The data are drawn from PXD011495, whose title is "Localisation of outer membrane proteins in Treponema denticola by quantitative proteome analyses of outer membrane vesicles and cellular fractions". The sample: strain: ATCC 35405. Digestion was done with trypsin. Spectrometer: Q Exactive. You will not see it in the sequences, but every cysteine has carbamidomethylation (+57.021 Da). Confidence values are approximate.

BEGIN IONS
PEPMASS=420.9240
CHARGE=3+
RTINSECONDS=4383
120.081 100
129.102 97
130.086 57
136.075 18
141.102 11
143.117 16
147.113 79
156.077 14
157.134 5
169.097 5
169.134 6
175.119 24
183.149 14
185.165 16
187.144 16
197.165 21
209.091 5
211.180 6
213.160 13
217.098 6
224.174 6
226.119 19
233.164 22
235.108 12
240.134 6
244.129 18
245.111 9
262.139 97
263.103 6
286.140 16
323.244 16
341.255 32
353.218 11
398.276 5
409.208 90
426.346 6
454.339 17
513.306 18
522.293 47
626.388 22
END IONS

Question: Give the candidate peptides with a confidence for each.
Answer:
* KLVIDGIIFDK: confident

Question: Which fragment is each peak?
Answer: 147.113 is y1, 262.139 is y2, 409.208 is y3, 522.293 is y4, 341.255 is b3, 454.339 is b4, 626.388 is b6, 129.102 is y1-H2O, 130.086 is y1-NH3, 244.129 is y2-H2O, 245.111 is y2-NH3, 224.174 is b2-H2O, 323.244 is b3-H2O, 426.346 is a4, 185.165 is int. LV-CO, 213.160 is int. LV, 235.108 is int. FD-CO, 263.103 is int. FD, 286.140 is int. IDG, 120.081 is Imm-F

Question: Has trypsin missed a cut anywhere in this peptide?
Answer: 1 (after K1).

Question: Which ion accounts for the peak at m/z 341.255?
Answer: The peak at m/z 341.255 is b3: the first 3 residues (KLV), charge 1+.

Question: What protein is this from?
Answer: DUF1565 domain-containing protein (TDE_2210, Q73KK8), residues 129 to 139.

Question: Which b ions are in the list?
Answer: b3, b4 and b6.